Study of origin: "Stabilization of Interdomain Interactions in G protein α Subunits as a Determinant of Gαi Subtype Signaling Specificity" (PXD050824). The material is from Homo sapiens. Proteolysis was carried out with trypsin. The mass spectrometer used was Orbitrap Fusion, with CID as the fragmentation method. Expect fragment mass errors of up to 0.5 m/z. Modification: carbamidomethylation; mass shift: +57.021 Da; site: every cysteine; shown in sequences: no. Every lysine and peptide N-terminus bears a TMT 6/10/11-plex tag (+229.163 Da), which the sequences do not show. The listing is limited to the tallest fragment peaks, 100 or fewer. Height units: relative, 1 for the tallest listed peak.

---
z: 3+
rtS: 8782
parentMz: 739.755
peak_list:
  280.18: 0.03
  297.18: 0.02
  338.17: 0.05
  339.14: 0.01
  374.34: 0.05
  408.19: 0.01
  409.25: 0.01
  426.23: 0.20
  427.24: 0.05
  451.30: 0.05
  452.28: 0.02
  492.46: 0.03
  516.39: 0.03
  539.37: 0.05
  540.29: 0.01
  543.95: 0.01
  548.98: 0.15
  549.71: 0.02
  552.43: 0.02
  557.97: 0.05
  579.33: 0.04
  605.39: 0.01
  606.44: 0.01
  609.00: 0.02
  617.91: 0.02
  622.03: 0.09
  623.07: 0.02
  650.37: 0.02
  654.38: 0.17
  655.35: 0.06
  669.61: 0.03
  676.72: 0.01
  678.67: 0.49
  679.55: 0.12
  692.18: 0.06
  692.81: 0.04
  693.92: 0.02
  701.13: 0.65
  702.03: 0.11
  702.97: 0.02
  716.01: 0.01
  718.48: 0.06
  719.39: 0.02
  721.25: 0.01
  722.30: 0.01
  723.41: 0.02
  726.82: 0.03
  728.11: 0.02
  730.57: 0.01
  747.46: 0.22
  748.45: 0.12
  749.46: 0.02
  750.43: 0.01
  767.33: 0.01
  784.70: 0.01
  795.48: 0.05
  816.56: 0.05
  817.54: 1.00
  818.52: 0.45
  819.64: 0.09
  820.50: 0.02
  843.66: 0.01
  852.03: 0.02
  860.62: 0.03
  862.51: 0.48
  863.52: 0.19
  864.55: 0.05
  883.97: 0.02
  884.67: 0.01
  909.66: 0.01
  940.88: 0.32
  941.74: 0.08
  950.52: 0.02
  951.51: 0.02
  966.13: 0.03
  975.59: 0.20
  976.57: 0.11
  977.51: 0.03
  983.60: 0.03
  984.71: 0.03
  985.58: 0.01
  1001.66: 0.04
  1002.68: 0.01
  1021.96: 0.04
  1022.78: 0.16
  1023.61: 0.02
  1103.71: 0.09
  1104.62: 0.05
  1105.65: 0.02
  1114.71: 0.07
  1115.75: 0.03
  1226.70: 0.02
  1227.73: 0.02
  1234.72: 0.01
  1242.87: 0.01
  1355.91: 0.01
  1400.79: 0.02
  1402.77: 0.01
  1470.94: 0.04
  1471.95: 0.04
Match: FLDLVPSLQLDPAQIYR
ID confidence: very high
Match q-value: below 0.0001
Assignments:
y2	338.17
y6^2+	374.34
y3	451.30
y3 13C	452.28
b8-H2O^2+	548.98
b8^2+	557.97
y4	579.33
y10^2+	609.00
b9^2+	622.03
b10-H2O^2+	669.61
b10^2+	678.67
y12^2+	701.13
b4	718.48
b4 13C	719.39
y6	747.46
y6 13C	748.45
b5	817.54
b5 13C	818.52
y7	862.51
y7 13C	863.52
b15^2+	940.88
y8	975.59
y8 13C	976.57
b7-H2O	983.60
b7	1001.66
b7 13C	1002.68
y9	1103.71
y9 13C	1104.62
b8	1114.71
b8 13C	1115.75
y12	1400.79
b11	1470.94
b11 13C	1471.95